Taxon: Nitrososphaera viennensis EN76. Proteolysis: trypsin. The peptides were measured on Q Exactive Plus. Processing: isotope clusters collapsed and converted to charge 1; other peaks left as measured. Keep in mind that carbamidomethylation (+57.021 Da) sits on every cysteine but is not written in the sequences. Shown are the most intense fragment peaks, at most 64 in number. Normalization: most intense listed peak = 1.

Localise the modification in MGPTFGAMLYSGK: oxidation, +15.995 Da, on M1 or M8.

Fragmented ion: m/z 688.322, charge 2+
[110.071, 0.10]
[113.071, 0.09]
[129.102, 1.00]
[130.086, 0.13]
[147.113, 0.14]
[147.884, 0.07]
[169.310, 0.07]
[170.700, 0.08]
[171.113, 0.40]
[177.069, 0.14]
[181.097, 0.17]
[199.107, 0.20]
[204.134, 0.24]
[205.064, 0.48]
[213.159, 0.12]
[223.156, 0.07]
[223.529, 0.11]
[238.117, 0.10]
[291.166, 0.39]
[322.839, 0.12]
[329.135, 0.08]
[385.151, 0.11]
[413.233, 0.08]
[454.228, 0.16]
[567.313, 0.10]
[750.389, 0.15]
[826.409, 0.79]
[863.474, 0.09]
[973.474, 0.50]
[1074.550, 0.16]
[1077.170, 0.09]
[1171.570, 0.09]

The modification is assigned to M1: M(+15.99)GPTFGAMLYSGK. The ion evidence from b2 at 205.064, y8 at 826.409 and y9 at 973.474 matches a modified M1 and not a modification on M8.

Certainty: 0.99
Fragment matches: 129.10: y1-H2O, 130.09: y1-NH3, 147.11: y1, 171.11: int(PT-CO), 177.07: a2, 181.10: int(PT-H2O), 199.11: int(PT), 204.13: y2, 205.06: b2, 238.12: b3-CH4SO, 291.17: y3, 385.15: b4-H2O, 454.23: y4, 567.31: y5, 826.41: y8, 973.47: y9, 1171.57: y11